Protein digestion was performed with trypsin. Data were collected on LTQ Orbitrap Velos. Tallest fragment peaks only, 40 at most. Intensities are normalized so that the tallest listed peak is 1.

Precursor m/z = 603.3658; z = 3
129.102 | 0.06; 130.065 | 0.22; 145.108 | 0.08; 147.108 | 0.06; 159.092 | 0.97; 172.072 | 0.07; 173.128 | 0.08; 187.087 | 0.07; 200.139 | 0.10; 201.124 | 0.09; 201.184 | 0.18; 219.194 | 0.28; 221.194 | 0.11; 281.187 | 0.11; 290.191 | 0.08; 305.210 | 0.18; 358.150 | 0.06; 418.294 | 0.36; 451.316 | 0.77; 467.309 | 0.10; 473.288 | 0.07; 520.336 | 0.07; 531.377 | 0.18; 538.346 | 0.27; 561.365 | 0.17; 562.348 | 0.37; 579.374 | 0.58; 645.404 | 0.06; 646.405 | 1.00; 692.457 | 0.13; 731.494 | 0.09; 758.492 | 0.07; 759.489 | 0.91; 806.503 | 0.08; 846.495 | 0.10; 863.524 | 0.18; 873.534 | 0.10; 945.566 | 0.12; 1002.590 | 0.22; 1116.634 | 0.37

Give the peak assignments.
| m/z | ion |
|---|---|
| 451.316 | y1 |
| 579.374 | y2 |
| 290.191 | y2++ |
| 692.457 | y3 |
| 806.503 | y4 |
| 863.524 | y5 |
| 418.294 | b1 |
| 531.377 | b2 |
| 646.405 | b3 |
| 759.489 | b4 |
| 945.566 | b5 |
| 1002.590 | b6 |
| 1116.634 | b7 |
| 561.365 | y2-H2O |
| 562.348 | y2-NH3 |
| 846.495 | y5-NH3 |
| 731.494 | a4 |
| 172.072 | internal GN |
| 358.150 | internal WGN |
| 159.092 | immonium W |
| 305.210 | tag ion |

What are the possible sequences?
[iTRAQ8plex]-LLDLWGNIQK[iTRAQ8plex]
Chance of being right: 0.99

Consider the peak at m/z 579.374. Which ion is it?
The peak at m/z 579.374 belongs to y2, i.e. the last 2 residues (QK), charge 1+.

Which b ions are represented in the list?
b1, b2, b3, b4, b5, b6 and b7.

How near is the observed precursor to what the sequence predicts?
m/z (calc) = 603.3679; error = -3.4 ppm.

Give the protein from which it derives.
CSC1/OSCA1-like cytosolic domain-containing protein (PHATRDRAFT_43746, B7FTB6), residues 599 to 608.